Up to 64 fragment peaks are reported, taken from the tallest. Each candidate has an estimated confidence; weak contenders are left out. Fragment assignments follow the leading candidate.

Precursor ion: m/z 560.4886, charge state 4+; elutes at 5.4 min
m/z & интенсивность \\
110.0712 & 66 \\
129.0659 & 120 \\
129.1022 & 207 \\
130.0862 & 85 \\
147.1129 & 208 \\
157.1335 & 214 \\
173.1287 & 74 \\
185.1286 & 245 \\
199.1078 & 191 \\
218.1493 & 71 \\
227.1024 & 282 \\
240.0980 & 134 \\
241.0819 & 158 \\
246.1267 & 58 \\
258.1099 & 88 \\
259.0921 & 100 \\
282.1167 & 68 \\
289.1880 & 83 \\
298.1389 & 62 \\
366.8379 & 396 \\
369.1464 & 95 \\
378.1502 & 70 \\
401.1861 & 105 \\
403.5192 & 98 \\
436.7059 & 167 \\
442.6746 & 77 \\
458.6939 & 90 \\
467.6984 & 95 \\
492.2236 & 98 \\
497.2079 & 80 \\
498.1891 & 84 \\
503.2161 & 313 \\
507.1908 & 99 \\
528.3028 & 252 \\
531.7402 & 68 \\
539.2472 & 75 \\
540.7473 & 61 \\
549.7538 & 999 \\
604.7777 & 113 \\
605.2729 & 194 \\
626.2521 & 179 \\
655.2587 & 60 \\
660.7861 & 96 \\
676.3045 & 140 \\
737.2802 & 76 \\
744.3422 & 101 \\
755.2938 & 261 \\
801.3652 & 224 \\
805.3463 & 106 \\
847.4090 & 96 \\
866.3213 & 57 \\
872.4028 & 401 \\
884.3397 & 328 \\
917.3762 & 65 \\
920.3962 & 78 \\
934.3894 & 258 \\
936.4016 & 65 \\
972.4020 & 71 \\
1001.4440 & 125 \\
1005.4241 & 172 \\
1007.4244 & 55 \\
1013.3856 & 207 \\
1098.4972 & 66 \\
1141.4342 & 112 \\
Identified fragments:
m/z 147.11: y1 +K
m/z 218.15: y2 +A
m/z 289.19: y3 +A
m/z 744.34: y7
m/z 801.37: y8 +G
m/z 401.19: y8++
m/z 872.40: y9 +A
m/z 436.71: y9++
m/z 1001.44: y10 +E
m/z 1098.50: y11 +P
m/z 549.75: y11++
m/z 366.84: y11+++
m/z 282.12: b3 +GSH
m/z 369.15: b4 +S
m/z 497.21: b5 +Q
m/z 626.25: b6 +E
m/z 755.29: b7 +E
m/z 378.15: b7++
m/z 884.34: b8 +E
m/z 442.67: b8++
m/z 1013.39: b9 +E
m/z 507.19: b9++
m/z 1141.43: b10 +Q
m/z 129.10: y1-H2O
m/z 130.09: y1-NH3
m/z 492.22: y10-H2O++
m/z 540.75: y11-H2O++
m/z 604.78: y12-H2O++
m/z 605.27: y12-NH3++
m/z 737.28: b7-H2O
m/z 866.32: b8-H2O
m/z 498.19: b9-H2O++
m/z 129.07: internal AG
m/z 199.11: internal PE-CO
m/z 227.10: internal PE
m/z 240.10: internal QE-H2O
m/z 241.08: internal EE-H2O
m/z 258.11: internal QE
m/z 259.09: internal EE
m/z 298.14: internal PEA
m/z 110.07: Imm-H
Shortlist:
1. GSHSQEEEEQPEAGGC[Carbamidomethyl]THAAK, probability 0.99
Elemental formula: C88H135N29O38S
Theoretical neutral mass: 2237.9244 Da
Precursor mass error: +0.4 ppm
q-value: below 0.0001
Taxon: Scophthalmus maximus
Observed mass: 2237.925 Da
Likely interfering peptide: IAEEHYNDK (2+), giving b2 185.13, y4 539.25, y5 676.30, y6 805.35, y7 934.39, b8 972.40, y8 1005.42

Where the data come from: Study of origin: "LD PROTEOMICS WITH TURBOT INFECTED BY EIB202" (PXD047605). The biological source of the sample is Scophthalmus maximus. Proteolysis was carried out with trypsin. MS/MS on Q Exactive HF, fragmentation by HCD.